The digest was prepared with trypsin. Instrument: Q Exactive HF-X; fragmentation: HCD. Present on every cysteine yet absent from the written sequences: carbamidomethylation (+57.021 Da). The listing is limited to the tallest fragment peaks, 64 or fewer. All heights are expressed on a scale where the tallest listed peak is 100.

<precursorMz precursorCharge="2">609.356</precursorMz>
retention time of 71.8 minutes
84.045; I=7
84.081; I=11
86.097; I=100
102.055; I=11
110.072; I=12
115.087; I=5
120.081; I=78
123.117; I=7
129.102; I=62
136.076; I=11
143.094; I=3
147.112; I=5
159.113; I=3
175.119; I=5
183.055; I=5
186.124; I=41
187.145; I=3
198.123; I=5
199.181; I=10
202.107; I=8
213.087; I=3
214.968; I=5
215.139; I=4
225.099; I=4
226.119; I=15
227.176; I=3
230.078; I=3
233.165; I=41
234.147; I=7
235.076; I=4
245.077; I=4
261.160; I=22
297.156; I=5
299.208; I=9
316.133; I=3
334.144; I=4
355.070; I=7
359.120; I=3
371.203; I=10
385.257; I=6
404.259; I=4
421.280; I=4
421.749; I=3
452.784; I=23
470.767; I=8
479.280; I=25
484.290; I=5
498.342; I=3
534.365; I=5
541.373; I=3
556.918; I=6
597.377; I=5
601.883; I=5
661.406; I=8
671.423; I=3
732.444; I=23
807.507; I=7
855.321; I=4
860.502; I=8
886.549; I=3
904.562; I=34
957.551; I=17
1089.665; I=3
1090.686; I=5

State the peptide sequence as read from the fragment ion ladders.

Since the precursor at m/z 609.356 has charge 2+, its neutral mass is 1216.697 Da.

y series (read from the C-terminus; start 19.018, water plus a proton):
y1 175.119: +156.101 = R
y3 385.257: +210.138 = possibly L/I + P
y4 498.342: +113.085 = L/I
y5 661.406: +163.064 = Y
y6 732.444: +71.038 = A
y7 860.502: +128.058 = Q
y8 957.551: +97.049 = P
The last y ion falls 260.15 short of MH+, which corresponds to possibly F + L/I

These singly charged ions give only part of the sequence: [260.15]PQAYL[210.138]R. Mass does not tell L from I, so L stands for either.

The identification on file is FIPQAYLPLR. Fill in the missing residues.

Gap 260.15 -> FI (260.152)
Gap 210.138 -> PL (210.137)
Total: 1216.697 Da calculated, 1216.697 Da from the precursor.

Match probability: 99%
Peak assignments: {"imm. L/I": 86.097, "imm. F": 120.081, "a2": 233.165, "y8 2+": 479.280, "y6": 732.444, "b2": 261.160, "y8": 957.551, "int PQ": 226.119, "imm. Y": 136.076, "y7": 860.502, "y5": 661.406, "y8-NH3 2+": 470.767, "imm. Q-NH3": 84.045, "y3": 385.257, "int PQA": 297.156, "y1": 175.119, "int PQ-CO": 198.123, "y4": 498.342}
Likely interfering peptide: VSM[Oxidation]YNDEIFIIGKPPILLHSK (4+), giving y1 147.112, y2 234.147, b3 334.144, y3 371.203, y4 484.290, y5 597.377, y7 807.507, b7 855.321, y8 904.562